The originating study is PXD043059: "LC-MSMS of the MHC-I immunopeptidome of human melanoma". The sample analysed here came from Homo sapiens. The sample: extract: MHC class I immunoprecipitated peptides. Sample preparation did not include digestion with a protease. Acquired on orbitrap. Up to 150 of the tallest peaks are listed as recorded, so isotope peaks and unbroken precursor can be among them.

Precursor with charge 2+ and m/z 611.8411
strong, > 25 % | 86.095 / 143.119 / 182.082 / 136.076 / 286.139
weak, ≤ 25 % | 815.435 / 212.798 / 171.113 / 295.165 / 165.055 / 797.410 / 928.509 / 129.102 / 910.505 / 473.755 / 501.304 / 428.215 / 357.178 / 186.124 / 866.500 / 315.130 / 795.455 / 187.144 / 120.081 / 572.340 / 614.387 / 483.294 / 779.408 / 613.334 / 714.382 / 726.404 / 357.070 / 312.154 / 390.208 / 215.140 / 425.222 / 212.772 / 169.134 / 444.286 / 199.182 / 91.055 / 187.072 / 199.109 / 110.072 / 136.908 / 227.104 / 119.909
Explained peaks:
86.095	L/I immonium
136.076	Y immonium
143.119	a2
171.113	b2
182.082	y1
186.124	internal-GK
187.072	internal-DA
187.144	internal-TI-CO
215.140	internal-TI
286.139	b3
295.165	y2
315.130	internal-DAAG
357.178	b4
428.215	b5
444.286	internal-KTTI
714.382	b8
795.455	y7
797.410	b9-H2O
815.435	b9
866.500	y8
910.505	b10-H2O
928.509	b10
First choice: GLDAAGKTTILY, probability 99%
Mods: none | Calculated monoisotopic mass: 1221.6605 Da | Intensity explained: 72% | Bond coverage: 8 of 11 | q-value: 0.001 | Order not fixed by the main ion series: G1-L2, G6-T8